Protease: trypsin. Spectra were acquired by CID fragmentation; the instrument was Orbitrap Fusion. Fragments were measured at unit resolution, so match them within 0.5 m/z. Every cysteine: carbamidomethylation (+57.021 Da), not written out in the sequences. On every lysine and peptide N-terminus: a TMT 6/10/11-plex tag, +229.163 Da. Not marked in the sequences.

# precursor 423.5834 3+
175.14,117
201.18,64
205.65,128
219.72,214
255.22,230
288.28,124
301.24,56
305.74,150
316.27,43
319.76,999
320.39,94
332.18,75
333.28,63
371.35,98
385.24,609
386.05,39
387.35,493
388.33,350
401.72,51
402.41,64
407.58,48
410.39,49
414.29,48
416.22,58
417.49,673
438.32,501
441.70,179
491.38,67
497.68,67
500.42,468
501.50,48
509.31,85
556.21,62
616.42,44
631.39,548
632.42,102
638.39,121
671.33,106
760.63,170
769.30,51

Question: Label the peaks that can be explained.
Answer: 175.14: y(1) +R, 288.28: y(2) +L, 387.35: y(3) +V, 500.42: y(4) +I, 631.39: y(5) +M, 316.27: y(5)(2+), 760.63: y(6) +E, 416.22: y(7)(2+) +A, 301.24: b(1) +A, 438.32: b(2) +H, 219.72: b(2)(2+), 509.31: b(3) +A, 255.22: b(3)(2+), 638.39: b(4) +E, 319.76: b(4)(2+), 769.30: b(5) +M, 385.24: b(5)(2+), 441.70: b(6)(2+) +I, 410.39: a(2), 417.49: prec-H2O(3+), 501.50: y(4) 13C, 632.42: y(5) 13C

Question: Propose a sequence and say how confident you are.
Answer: AHAEMIVLR
Confidence: confident, 99%